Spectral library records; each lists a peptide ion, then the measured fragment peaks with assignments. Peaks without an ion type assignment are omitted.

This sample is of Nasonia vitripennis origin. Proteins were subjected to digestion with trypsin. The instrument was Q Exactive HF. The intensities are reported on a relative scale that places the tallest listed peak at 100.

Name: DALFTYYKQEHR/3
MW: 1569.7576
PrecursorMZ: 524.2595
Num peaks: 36
110.071 40 Imm-H
120.081 78 Imm-F
136.076 73 Imm-Y
158.091 22 y1-NH3
159.076 100 a2
175.119 58 y1
187.071 59 b2
221.127 13 internal FT-CO
231.113 10 internal FT-H2O
233.164 25 internal LF-CO
237.122 24 internal TY-CO
249.123 16 internal FT
261.158 16 internal LF
265.117 13 internal TY
267.108 4 internal EH
292.166 4 internal YK
300.153 22 b3
312.177 41 y2
428.177 4 internal TYY
430.721 24 y6++
441.219 15 y3
512.254 26 y7++
553.770 4 y8-H2O++
554.261 5 y8-NH3++
556.278 10 internal TYYK
562.777 83 y8++
569.279 42 y4
627.302 14 y9-H2O++
636.311 77 y9++
683.845 5 y10-H2O++
684.337 6 y10-NH3++
692.852 34 y10++
697.370 50 y5
860.441 59 y6
1023.500 24 y7
1124.546 15 y8
Confidence in the match: very strong, 99%

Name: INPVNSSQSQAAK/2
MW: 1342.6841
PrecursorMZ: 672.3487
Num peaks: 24
101.071 5 Imm-Q
129.102 61 y1-H2O
130.086 15 y1-NH3
147.112 26 y1
169.133 65 internal PV-CO
197.128 38 internal PV
200.139 7 a2
201.123 17 y2-NH3
211.108 7 b2-NH3
218.150 8 y2
228.134 42 b2
289.190 5 y3
311.171 23 internal NPV
504.277 7 y5
549.779 7 y11-H2O++
550.272 17 y11-NH3++
558.785 92 y11++
632.340 6 y6
719.367 14 y7
806.395 31 y8
903.418 7 y9-NH3
920.442 100 y9
1019.504 7 y10
1116.561 77 y11
Confidence in the match: very strong, 99%

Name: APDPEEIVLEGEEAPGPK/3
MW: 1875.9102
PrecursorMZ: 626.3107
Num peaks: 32
129.102 43 y1-H2O
130.086 19 y1-NH3
147.112 28 y1
159.076 8 internal EG-CO
185.164 5 internal IV-CO
187.071 14 internal EG
213.087 10 internal PD
213.159 5 internal IV
215.139 21 internal EI-CO
227.102 4 internal PE
243.133 26 internal EI
244.165 15 y2
284.123 4 b3
300.156 5 internal LEG
301.184 13 y3
316.112 4 internal EGE
356.143 15 internal PEE
380.227 4 y4-H2O
398.238 90 y4
580.309 8 y6-H2O
598.320 37 y6
681.308 13 internal PDPEEI
724.347 15 a7
727.360 20 y7
752.342 59 b7
784.382 100 y8
823.419 13 a8
851.412 68 b8
895.406 17 y9-H2O
913.423 51 y9
964.502 17 b9
1026.508 21 y10
Confidence in the match: very strong, 99%